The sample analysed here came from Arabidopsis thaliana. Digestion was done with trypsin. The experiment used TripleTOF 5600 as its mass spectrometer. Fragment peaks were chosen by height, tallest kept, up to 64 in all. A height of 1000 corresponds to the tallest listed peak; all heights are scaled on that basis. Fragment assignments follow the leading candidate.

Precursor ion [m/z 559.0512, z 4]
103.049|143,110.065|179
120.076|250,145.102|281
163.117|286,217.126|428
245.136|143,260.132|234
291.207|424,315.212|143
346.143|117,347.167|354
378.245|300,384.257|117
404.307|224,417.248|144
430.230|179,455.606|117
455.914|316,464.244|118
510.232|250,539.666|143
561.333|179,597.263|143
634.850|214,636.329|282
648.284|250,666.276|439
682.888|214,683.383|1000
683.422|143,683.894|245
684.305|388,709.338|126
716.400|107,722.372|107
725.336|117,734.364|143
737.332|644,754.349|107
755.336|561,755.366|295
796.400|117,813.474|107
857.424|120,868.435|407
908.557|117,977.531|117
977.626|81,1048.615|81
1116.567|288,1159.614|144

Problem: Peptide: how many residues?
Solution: 16 amino acid residues.

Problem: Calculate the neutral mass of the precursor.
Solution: That works out to 2232.176 Da: (m/z − 1.00728) × 4.

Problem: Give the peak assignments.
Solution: b1 (260.132), b2 (347.167), y2 (378.245), b3 (510.232), y7^2 (561.333), b4 (597.263), y8^2 (634.850), y4 (636.329), b5-H2O (666.276), y9^2 (683.383), b5 (684.305), b6-H2O (737.332), b6 (755.336)

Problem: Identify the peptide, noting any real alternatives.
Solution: [iTRAQ4plex]-DSYSSAIPFVNK[iTRAQ4plex]EESK[iTRAQ4plex] 99%

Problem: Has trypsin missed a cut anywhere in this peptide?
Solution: n = 1; after K12.